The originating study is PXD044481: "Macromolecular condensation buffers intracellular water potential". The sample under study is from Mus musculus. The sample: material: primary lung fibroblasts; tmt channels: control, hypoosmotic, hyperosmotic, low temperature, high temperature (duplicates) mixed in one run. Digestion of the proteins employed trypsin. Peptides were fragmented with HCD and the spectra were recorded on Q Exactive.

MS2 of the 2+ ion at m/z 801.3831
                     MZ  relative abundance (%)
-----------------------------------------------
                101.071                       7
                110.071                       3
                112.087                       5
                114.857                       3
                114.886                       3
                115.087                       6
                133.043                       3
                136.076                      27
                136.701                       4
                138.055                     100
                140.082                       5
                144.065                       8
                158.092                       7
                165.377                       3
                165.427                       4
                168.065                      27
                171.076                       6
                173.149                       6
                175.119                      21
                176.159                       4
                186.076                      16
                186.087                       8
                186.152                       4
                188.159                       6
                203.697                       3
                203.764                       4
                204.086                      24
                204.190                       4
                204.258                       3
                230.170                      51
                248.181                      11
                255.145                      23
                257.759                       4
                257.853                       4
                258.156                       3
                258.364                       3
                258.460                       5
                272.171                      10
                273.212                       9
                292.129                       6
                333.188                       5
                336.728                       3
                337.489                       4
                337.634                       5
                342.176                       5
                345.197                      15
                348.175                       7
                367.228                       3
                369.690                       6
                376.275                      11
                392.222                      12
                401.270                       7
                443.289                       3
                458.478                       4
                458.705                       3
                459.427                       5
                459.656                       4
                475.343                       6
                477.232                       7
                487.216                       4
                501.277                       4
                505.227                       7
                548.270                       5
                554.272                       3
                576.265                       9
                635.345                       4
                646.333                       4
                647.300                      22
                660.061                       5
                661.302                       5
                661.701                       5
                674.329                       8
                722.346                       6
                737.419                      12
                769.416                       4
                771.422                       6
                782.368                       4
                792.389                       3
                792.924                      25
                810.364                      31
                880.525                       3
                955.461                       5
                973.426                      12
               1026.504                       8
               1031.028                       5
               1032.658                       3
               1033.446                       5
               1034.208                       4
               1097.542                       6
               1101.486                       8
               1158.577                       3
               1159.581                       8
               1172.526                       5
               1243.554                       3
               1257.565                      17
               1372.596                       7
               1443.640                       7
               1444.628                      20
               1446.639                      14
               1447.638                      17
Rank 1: [+229.1629]-DC[+57.0215]AAYYQAASPR
Conf.: 99%
Formula: C66[13C]4H105N18[15N]O22S | Mass error: +0.6 ppm | Matched intensity: 37% | Bond coverage: 11 of 11 | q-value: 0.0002 | Protein: Protein ABHD1 (Abhd1, Q9QZC8)
Assignments: [(101.071, "immonium Q"), (112.087, "immonium R-NH3"), (133.043, "immonium C(cam)"), (136.076, "immonium Y"), (158.092, "y_1-NH3"), (175.119, "y_1"), (230.170, "cleaved tag"), (255.145, "y_2-NH3"), (272.171, "y_2"), (342.176, "y_3-NH3"), (345.197, "b_1"), (477.232, "a_2"), (487.216, "b_2-H2O"), (501.277, "y_5"), (505.227, "b_2"), (548.270, "a_3"), (576.265, "b_3"), (647.300, "b_4"), (782.368, "a_5"), (810.364, "b_5"), (955.461, "y_8"), (973.426, "b_6"), (1026.504, "y_9"), (1097.542, "y_10"), (1101.486, "b_7"), (1172.526, "b_8"), (1243.554, "b_9"), (1257.565, "y_11")]